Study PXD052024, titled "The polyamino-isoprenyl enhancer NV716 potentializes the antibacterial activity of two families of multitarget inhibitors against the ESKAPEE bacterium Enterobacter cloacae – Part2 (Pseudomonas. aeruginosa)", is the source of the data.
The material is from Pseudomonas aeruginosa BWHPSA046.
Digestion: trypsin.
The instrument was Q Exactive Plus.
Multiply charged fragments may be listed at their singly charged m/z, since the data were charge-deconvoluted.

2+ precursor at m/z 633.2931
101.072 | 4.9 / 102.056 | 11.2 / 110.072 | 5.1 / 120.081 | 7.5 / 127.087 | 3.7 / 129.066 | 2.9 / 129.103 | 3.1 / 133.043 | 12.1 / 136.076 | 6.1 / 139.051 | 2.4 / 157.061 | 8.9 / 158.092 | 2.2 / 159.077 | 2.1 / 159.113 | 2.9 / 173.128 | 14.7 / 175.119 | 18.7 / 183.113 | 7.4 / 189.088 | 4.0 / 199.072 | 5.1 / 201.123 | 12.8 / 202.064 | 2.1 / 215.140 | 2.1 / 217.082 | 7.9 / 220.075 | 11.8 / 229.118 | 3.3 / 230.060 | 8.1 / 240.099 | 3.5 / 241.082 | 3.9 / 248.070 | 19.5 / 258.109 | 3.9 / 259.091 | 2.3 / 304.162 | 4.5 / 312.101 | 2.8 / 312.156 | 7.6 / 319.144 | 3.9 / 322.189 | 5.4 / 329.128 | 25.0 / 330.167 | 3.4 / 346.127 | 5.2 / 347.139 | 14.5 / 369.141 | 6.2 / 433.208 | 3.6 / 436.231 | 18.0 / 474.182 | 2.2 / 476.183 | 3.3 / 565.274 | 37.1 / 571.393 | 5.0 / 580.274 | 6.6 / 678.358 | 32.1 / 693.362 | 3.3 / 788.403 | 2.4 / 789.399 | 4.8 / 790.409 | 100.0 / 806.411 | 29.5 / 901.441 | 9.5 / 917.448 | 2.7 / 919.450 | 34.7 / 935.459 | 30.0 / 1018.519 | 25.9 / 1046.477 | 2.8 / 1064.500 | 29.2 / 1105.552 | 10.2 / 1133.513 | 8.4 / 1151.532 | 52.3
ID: C(cam)SVEPLFEER (confidence 99%)
Elemental formula: C54H84N14O19S; Calculated mass: 1264.5758 Da; Share of listed intensity explained: 49%; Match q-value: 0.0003
Peak assignments:
101.072 | 4.9 (none) / 102.056 | 11.2 (Imm-E) / 110.072 | 5.1 (none) / 120.081 | 7.5 (Imm-F) / 127.087 | 3.7 (none) / 129.066 | 2.9 (none) / 129.103 | 3.1 (none) / 133.043 | 12.1 (a1) / 136.076 | 6.1 (none) / 139.051 | 2.4 (none) / 157.061 | 8.9 (none) / 158.092 | 2.2 (y1-NH3) / 159.077 | 2.1 (none) / 159.113 | 2.9 (none) / 173.128 | 14.7 (none) / 175.119 | 18.7 (y1) / 183.113 | 7.4 (none) / 189.088 | 4.0 (none) / 199.072 | 5.1 (none) / 201.123 | 12.8 (internal-VE-CO) / 202.064 | 2.1 (none) / 215.140 | 2.1 (none) / 217.082 | 7.9 (none) / 220.075 | 11.8 (a2) / 229.118 | 3.3 (internal-VE) / 230.060 | 8.1 (b2-H2O) / 240.099 | 3.5 (none) / 241.082 | 3.9 (internal-EE-H2O) / 248.070 | 19.5 (b2) / 258.109 | 3.9 (none) / 259.091 | 2.3 (internal-EE) / 304.162 | 4.5 (y2) / 312.101 | 2.8 (none) / 312.156 | 7.6 (none) / 319.144 | 3.9 (a3) / 322.189 | 5.4 (none) / 329.128 | 25.0 (b3-H2O) / 330.167 | 3.4 (none) / 346.127 | 5.2 (none) / 347.139 | 14.5 (b3) / 369.141 | 6.2 (none) / 433.208 | 3.6 (y3) / 436.231 | 18.0 (none) / 474.182 | 2.2 (none) / 476.183 | 3.3 (b4) / 565.274 | 37.1 (none) / 571.393 | 5.0 (none) / 580.274 | 6.6 (y4) / 678.358 | 32.1 (none) / 693.362 | 3.3 (y5) / 788.403 | 2.4 (none) / 789.399 | 4.8 (none) / 790.409 | 100.0 (y6) / 806.411 | 29.5 (none) / 901.441 | 9.5 (y7-H2O) / 917.448 | 2.7 (none) / 919.450 | 34.7 (y7) / 935.459 | 30.0 (none) / 1018.519 | 25.9 (y8) / 1046.477 | 2.8 (none) / 1064.500 | 29.2 (none) / 1105.552 | 10.2 (y9) / 1133.513 | 8.4 (none) / 1151.532 | 52.3 (none)